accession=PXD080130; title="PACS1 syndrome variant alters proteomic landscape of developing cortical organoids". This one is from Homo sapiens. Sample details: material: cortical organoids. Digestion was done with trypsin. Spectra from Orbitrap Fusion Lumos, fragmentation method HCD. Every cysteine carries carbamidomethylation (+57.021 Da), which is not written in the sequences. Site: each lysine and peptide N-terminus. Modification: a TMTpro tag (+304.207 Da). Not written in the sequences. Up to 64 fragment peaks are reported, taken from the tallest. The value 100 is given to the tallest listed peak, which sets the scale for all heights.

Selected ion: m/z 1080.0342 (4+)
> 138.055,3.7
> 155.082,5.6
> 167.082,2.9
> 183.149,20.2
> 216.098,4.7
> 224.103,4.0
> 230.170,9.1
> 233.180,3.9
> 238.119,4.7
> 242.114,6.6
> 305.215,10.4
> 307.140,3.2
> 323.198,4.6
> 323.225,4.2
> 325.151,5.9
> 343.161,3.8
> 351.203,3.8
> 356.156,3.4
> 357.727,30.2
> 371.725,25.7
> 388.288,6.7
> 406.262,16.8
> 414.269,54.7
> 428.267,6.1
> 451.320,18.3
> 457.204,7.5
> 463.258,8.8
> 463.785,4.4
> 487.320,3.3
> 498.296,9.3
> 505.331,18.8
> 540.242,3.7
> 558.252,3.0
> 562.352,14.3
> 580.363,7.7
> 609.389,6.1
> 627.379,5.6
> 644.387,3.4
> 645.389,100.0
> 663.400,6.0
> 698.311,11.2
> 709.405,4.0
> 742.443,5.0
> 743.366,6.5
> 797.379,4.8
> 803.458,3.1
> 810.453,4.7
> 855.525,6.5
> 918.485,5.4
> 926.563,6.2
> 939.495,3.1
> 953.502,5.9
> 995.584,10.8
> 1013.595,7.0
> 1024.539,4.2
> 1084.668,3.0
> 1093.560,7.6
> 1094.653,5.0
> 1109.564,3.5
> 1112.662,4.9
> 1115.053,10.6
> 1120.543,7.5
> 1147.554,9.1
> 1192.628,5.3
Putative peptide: TVGT[Phospho]PIASVPGSTNTGTVPGSEKDSDSM[Oxidation]ETEEK (confidence 90%)
Explained intensity: 50%; Bonds covered: 11 of 32; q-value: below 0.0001; Measured neutral mass: 4316.108 Da; Order not fixed by the main ion series: P5-I6, S8-M28
Identified fragments: int(PG) = 155.082; int(TN) = 216.098; int(PGS-18) = 224.103; int(PGS) = 242.114; intact tag = 305.215; int(PGST) = 343.161; b1 = 406.262; y1 = 451.320; int(PGSTN) = 457.204; b2-18 = 487.320; b2 = 505.331; int(PGSTNT) = 558.252; b3 = 562.352; y2 = 580.363; b4-98 = 645.389; y3 = 709.405; b5-98 = 742.443; b4 = 743.366; int(PGSEK) = 803.458; y4 = 810.453; b6-98 = 855.525; int(PGSEKD) = 918.485; b7-98 = 926.563; y5 = 939.495; b6 = 953.502; b8-98 = 1013.595; b7 = 1024.539; b8-18 = 1093.560; y7-64 = 1109.564; b9-98 = 1112.662; b9-18 = 1192.628